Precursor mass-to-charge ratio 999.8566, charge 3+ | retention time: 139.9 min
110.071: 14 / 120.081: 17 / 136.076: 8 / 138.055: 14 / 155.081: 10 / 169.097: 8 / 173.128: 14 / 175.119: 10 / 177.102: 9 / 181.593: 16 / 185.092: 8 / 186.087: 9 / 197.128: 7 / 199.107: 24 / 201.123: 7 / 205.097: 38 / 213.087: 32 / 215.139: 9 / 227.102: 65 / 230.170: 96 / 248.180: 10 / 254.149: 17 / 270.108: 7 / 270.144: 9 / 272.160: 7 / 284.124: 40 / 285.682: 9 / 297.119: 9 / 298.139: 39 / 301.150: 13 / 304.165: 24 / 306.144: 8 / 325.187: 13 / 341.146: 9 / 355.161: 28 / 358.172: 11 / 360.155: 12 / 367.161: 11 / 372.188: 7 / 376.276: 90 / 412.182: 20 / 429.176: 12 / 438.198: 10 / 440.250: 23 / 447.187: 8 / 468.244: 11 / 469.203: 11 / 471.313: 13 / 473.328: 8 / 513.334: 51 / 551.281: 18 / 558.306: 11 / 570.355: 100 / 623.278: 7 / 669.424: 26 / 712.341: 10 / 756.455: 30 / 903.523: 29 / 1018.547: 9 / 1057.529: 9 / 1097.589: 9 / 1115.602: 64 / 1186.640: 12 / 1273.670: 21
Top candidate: FGVLTGPEGQAPEAGLTVSAPDFSVGHK(+229.16) (90%)
Modifications: a TMT 6/10/11-plex tag on K28
Molecular formula: C132[13C]4H210N33[15N]O42
Intensity explained: 80%
Measured neutral mass: 2996.548 Da
Assignments:
376.276: y1
513.334: y2
570.355: y3
285.682: y3++
669.424: y4
756.455: y5
903.523: y6
1018.547: y7
1115.602: y8
558.306: y8++
1186.640: y9
1273.670: y10
205.097: b2
304.165: b3
1057.529: b11
1097.589: y8-H2O
177.102: a2
155.081: int(GP)
169.097: int(AP)
173.128: int(TV-CO)
185.092: int(PD-CO)
186.087: int(GQ)
197.128: int(LT-H2O)
199.107: int(PE-CO)
201.123: int(TV)
213.087: int(PD)
215.139: int(LT)
227.102: int(PE)
254.149: int(LTG-H2O)
272.160: int(LTG)
284.124: int(GPE)
298.139: int(APE)
341.146: int(GPEG)
355.161: int(PEAG)
360.155: int(PDF)
412.182: int(PEGQ)
447.187: int(PDFS)
468.244: int(PEAGL)
110.071: imm H
120.081: imm F
230.170: tag ion

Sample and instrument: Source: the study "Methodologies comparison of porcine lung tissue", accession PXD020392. Species: Sus scrofa domesticus. The sample: material: lung tissue; tmt mix: control and hydrogen sulfide inhalation lung samples; fraction: fraction 4. Enzyme: trypsin. Setup: Orbitrap Fusion Lumos, HCD.